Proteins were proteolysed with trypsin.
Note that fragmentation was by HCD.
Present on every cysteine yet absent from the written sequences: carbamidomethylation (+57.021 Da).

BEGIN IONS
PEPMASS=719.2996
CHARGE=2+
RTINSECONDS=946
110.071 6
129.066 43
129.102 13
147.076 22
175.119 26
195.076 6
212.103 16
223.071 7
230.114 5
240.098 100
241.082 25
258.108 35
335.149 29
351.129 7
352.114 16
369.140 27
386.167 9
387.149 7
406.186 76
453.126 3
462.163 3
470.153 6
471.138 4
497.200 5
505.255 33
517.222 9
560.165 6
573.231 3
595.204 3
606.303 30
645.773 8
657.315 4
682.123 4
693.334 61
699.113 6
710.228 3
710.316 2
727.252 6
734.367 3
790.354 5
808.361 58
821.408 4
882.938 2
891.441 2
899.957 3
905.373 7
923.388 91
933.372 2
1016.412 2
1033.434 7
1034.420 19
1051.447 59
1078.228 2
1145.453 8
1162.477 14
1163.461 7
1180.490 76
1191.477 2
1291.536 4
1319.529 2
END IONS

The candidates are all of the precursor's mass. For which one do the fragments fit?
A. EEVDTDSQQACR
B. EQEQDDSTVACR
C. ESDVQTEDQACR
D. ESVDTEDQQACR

B - EQEQDDSTVACR.

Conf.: 99%
What each peak is: 175.119 y1 | 230.114 a2 | 240.098 b2-H2O | 241.082 b2-NH3 | 258.108 b2 | 335.149 y2 | 369.140 b3-H2O | 386.167 internal QEQ | 387.149 b3 | 406.186 y3 | 497.200 b4-H2O | 505.255 y4 | 517.222 y9-H2O++ | 606.303 y5 | 645.773 y11-H2O++ | 693.334 y6 | 727.252 b6-H2O | 790.354 y7-H2O | 808.361 y7 | 905.373 y8-H2O | 923.388 y8 | 1033.434 y9-H2O | 1034.420 y9-NH3 | 1051.447 y9 | 1162.477 y10-H2O | 1163.461 y10-NH3 | 1180.490 y10